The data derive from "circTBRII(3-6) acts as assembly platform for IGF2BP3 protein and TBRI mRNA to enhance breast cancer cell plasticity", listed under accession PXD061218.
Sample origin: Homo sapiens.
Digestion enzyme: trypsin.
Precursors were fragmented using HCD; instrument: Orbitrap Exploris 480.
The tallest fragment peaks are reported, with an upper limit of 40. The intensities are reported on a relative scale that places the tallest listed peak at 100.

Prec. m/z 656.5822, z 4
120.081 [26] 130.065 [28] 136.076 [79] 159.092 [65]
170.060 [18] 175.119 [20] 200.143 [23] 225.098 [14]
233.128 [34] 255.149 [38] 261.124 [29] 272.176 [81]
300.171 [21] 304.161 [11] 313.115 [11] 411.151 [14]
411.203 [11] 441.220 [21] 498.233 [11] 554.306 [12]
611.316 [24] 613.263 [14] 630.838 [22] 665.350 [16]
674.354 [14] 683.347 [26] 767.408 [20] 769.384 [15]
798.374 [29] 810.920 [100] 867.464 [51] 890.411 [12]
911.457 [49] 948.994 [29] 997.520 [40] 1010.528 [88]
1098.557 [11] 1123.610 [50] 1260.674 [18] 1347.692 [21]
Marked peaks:
- 175.119: y1
- 304.161: y2
- 441.220: y3
- 554.306: y4
- 683.347: y5
- 798.374: y6
- 911.457: y7
- 1010.528: y8
- 1123.610: y9
- 1260.674: y10
- 630.838: y10 2+
- 1347.692: y11
- 674.354: y11 2+
- 767.408: y13 2+
- 810.920: y14 2+
- 867.464: y15 2+
- 948.994: y16 2+
- 997.520: y17 2+
- 665.350: y17 3+
- 1098.557: y19 2+
- 300.171: b2
- 890.411: b7
- 411.203: b3-NH3
- 498.233: b4-NH3
- 613.263: b5-NH3
- 272.176: a2
- 225.098: int. SH
- 233.128: int. PY-CO
- 261.124: int. PY
- 136.076: Imm-Y
- 159.092: Imm-W
Putative IDs:
  WLQSDPYLSSVSHIVLDEIHER | 0.99
Molecular formula: C118H179N31O37
Theoretical neutral mass: 2622.3078 Da
Bonds covered: 18 of 21
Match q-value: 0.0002
From protein: ATP-dependent DNA/RNA helicase DHX36 (DHX36, Q9H2U1)
Observed mass: 2622.300 Da